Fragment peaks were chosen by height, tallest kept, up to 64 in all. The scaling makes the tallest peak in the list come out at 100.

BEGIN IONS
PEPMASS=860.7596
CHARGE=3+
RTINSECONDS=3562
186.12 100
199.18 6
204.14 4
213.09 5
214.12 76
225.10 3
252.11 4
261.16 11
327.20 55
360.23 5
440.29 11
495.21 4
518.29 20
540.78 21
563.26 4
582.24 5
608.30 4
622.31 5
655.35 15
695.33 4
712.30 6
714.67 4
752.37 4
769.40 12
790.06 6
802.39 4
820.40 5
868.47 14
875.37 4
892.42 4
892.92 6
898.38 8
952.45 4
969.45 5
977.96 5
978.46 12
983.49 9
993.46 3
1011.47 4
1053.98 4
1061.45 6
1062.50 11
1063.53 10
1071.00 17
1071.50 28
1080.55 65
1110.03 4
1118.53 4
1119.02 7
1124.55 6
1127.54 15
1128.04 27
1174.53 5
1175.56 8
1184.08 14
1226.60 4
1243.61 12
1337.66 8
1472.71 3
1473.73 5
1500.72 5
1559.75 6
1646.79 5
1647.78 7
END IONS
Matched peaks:
ion	m/z
a2	186.12
b2	214.12
y11	1080.55
b3	327.20
y20++ 13C	1071.50
y21++ 13C	1128.04
y11++	540.78
y6	518.29
y20++	1071.00
y7	655.35
y21++	1127.54
y9	868.47
y22++	1184.08
y8	769.40
y12	1243.61
b4	440.29
y3	261.16
y11-NH3	1063.53
y10	983.49
y22-NH3++	1175.56
b12	1337.66
y21-NH3++	1119.02
y15	1559.75
y17++ 13C	892.92
y4	360.23
y19-NH3++	969.45
b13	1500.72
int(PD)	213.09
y12++	622.31
y19++	977.96
y14 13C	1473.73
y16	1646.79
y8-NH3	752.37
int(WGNH)	495.21
y17++	892.42
y21-H2O++	1118.53
int(NH)	252.11
int(PDVNH)	563.26
y2	204.14
int(HS)	225.10
y14	1472.71
First choice: NVIIWGNHSSTQYPDVNHGTVGGK - 99%
Molecular formula: C113H170N34O36 | Matched intensity: 84% | Backbone bonds with an ion: 18 of 23 | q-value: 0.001 | Measured neutral mass: 2579.257 Da

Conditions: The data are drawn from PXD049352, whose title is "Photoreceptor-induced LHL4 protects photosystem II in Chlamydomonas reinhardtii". Sample organism: Chlamydomonas reinhardtii. Enzyme used for proteolysis: trypsin. Acquisition was done on Orbitrap Exploris 480.